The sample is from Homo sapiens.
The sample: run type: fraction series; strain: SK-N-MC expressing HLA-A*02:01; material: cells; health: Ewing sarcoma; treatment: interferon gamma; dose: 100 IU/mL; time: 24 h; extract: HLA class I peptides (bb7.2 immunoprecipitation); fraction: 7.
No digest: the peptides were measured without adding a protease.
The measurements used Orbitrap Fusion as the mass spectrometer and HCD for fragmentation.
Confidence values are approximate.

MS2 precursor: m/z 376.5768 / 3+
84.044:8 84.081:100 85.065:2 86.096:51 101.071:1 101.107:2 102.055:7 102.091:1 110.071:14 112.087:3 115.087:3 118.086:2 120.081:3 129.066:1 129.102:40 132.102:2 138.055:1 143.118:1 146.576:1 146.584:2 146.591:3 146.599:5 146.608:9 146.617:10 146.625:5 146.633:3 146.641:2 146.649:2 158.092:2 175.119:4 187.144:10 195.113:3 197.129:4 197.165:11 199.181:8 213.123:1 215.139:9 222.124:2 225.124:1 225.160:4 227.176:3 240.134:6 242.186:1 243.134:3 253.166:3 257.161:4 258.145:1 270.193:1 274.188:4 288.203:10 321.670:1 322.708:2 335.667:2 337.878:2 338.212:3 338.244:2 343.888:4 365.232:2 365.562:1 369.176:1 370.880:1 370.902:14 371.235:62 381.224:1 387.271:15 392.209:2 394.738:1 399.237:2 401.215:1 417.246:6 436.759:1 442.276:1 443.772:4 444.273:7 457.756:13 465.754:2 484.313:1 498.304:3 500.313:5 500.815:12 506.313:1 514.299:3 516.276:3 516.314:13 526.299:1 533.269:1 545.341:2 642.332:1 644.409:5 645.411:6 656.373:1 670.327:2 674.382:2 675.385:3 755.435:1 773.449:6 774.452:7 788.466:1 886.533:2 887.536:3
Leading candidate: KILEKEIRV
Estimated probability: 99%
Not ruled out: none close
PTMs: none
Theoretical neutral mass: 1126.7074 Da
Precursor error: +1.0 ppm
Share of listed intensity explained: 43%
Bond coverage: 8 of 8
Organism: Homo sapiens
Precursor neutral mass: 1126.709 Da
Residues the ladder does not order: none
Fragment assignments:
- immonium K-NH3, 84.08
- immonium L/I, 86.10
- y3, 387.27
- p-NH3+++, 370.90
- y4, 516.31
- immonium E-H2O, 84.04
- immonium E, 102.06
- y6, 773.45
- y5, 644.41
- y8++, 500.31
- y7++, 443.77
- y2, 274.19
- y2-NH3, 257.16
- b2-NH3, 225.16
- immonium R-NH3, 112.09
- y4-H2O, 498.30
- EIR internal, 399.24
- y5++, 322.71
- y1, 118.09
- a1, 101.11
- b3-NH3, 338.24
- y7, 886.53
- b4, 484.31
- y6-H2O, 755.44
- EIR-H2O internal, 381.22
- b2, 242.19